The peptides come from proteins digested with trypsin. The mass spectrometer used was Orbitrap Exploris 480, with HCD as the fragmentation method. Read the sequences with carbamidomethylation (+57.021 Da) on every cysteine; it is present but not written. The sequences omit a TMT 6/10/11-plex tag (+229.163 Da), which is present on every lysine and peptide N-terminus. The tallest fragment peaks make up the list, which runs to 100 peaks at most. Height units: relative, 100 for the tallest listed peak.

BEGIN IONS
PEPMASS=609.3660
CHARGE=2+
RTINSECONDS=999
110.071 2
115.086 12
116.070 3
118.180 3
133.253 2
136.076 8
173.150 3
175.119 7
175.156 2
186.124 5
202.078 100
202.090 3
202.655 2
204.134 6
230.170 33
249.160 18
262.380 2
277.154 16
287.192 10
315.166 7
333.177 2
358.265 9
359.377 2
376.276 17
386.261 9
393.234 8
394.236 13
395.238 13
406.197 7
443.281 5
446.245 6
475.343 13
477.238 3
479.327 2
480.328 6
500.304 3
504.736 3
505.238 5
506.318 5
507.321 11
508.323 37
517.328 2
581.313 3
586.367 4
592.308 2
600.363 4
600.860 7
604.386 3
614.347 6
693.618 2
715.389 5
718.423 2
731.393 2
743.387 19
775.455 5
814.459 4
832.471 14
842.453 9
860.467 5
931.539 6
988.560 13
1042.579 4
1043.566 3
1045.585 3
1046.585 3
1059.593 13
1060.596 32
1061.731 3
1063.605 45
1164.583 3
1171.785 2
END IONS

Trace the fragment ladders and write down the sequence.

Given a precursor m/z of 609.3660 and a charge of 2+, the neutral mass equals 1216.717 Da.

Beginning at water plus a proton (19.018), read the y ions from the C-terminus:
y1 376.276: +357.258 = K(+229.16)
y2 475.343: +99.067 = V
y3 604.386: +129.043 = E
y4 718.423: +114.037 = N
y5 775.455: +57.032 = G
y6 832.471: +57.016 = G
y7 931.539: +99.068 = V
MH+ exceeds the last y ion by 286.19, corresponding to G with the terminal +229.16

b series | from N-terminus | start H+ (1.007):
b1 287.192: +286.185 = G with the terminal +229.16
b2 386.261: +99.069 = V
b3 443.281: +57.020 = G
b4 500.304: +57.023 = G
b5 614.347: +114.043 = N
b6 743.387: +129.040 = E
b7 842.453: +99.066 = V
Spacing between the final b ion and MH+ minus water: 357.26 = K(+229.16)

For the matched peptide, GVGGNEVK, the calculated mass is 1216.718 Da.

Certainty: almost certain, 99%
Peak assignments:
230.170  cleaved tag
287.192  b1
358.265  a2
376.276  y1
386.261  b2
443.281  b3
475.343  y2
500.304  b4
600.363  prec-18^2+
600.860  prec-17^2+
604.386  y3
614.347  b5
715.389  a6
718.423  y4
743.387  b6
775.455  y5
814.459  y6-18
832.471  y6
842.453  b7
931.539  y7